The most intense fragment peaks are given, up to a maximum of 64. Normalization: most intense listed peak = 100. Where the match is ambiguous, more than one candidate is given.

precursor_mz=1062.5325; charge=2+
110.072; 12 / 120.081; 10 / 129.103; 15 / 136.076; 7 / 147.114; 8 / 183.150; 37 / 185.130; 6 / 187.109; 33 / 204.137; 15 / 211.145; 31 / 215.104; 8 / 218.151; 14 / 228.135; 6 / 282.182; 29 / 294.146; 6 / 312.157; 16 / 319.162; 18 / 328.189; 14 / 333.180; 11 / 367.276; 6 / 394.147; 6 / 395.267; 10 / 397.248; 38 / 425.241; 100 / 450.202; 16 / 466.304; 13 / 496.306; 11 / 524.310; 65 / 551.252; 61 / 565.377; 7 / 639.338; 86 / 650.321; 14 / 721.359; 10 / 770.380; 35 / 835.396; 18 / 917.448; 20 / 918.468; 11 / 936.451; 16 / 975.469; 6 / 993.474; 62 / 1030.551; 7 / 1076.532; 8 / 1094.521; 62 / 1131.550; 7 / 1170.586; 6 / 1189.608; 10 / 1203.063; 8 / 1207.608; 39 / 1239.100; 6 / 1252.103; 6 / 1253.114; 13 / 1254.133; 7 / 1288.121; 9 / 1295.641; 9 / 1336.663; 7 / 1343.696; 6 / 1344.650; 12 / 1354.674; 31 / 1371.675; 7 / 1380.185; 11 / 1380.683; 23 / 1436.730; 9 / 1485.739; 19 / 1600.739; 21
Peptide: [-17.0265]-QSLLVDMFLTGTNAVTMDGK (high)
Precursor mass error: +10.6 ppm
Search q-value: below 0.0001
Protein: LUD domain-containing protein (DVU_2138, Q72A59)
Position in protein: 97-116
Protein's organism: Nitratidesulfovibrio vulgaris
Neutral mass: 2123.050 Da
Stretches of unproven order: Q1-L3
Marked peaks: 147.114 = y1, 204.137 = y2, 319.162 = y3, 450.202 = y4, 551.252 = y5, 650.321 = y6, 721.359 = y7, 835.396 = y8, 936.451 = y9, 993.474 = y10, 1094.521 = y11, 1207.608 = y12, 1354.674 = y13, 1600.739 = y15, 312.157 = b3, 425.241 = b4, 524.310 = b5, 639.338 = b6, 770.380 = b7, 917.448 = b8, 129.103 = y1-H2O, 187.109 = y2-NH3, 975.469 = y10-H2O, 1336.663 = y13-H2O, 294.146 = b3-H2O, 1170.586 = b11-H2O, 397.248 = a4, 215.104 = int VD, 328.189 = int LVD, 394.147 = int DMF, 120.081 = immonium F

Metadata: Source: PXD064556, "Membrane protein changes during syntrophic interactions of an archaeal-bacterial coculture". Species listed for the study: Nitratidesulfovibrio vulgaris str. Hildenborough and Methanococcus maripaludis S2. The sample was digested using trypsin. The peptide ions were fragmented by HCD; the mass spectrometer was Orbitrap Exploris 480.